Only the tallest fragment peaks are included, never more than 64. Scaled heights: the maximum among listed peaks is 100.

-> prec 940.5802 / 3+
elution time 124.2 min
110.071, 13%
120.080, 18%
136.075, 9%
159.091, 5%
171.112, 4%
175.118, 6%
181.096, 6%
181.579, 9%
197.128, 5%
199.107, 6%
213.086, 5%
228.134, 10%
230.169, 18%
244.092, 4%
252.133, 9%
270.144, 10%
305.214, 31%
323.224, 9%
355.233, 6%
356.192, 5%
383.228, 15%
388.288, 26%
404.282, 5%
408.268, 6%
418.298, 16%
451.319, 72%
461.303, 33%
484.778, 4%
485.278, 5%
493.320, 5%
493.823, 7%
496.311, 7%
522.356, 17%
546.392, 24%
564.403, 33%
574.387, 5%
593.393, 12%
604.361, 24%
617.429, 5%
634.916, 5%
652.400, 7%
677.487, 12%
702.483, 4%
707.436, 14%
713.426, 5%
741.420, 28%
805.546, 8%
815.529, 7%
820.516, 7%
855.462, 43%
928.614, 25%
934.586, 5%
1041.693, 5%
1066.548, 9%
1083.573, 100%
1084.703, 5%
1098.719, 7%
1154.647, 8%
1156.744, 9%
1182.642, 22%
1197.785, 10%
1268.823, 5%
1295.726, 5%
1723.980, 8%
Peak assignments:
* 451.319 = y1
* 564.403 = y2
* 677.487 = y3
* 805.546 = y4
* 934.586 = y5
* 546.392 = b2
* 815.529 = b5
* 408.268 = b5^2
* 928.614 = b6
* 1041.693 = b7
* 1098.719 = b8
* 1197.785 = b9
* 1268.823 = b10
* 634.916 = b10^2
* 228.134 = internal GVA
* 252.133 = internal PTA-H2O
* 270.144 = internal PTA
* 355.233 = internal QIL
* 383.228 = internal PTAL
* 496.311 = internal PTALI
* 120.080 = F immonium
* 305.214 = cleaved tag
Peptide: IK(tmtpro)PTALIGVAAIGGAFTEQILK(tmtpro)
Match confidence: near certain
Next best: none close
Molecular formula: C119[13C]14H225N27[15N]4O34
Monoisotopic mass: 2818.7181 Da
Share of listed intensity explained: 38%
From protein: NADP-dependent malic enzyme (Me1, P06801)
Neutral mass: 2818.719 Da
Residues the ladder does not order: I1-K2, P3-A5, A11-T17

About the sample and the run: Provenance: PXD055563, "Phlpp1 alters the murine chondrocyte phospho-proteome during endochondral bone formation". The sample originates from Mus musculus. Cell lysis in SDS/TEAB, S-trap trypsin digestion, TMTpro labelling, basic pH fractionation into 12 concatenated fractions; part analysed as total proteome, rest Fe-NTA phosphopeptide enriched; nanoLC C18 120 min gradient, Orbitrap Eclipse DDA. The protease here was trypsin.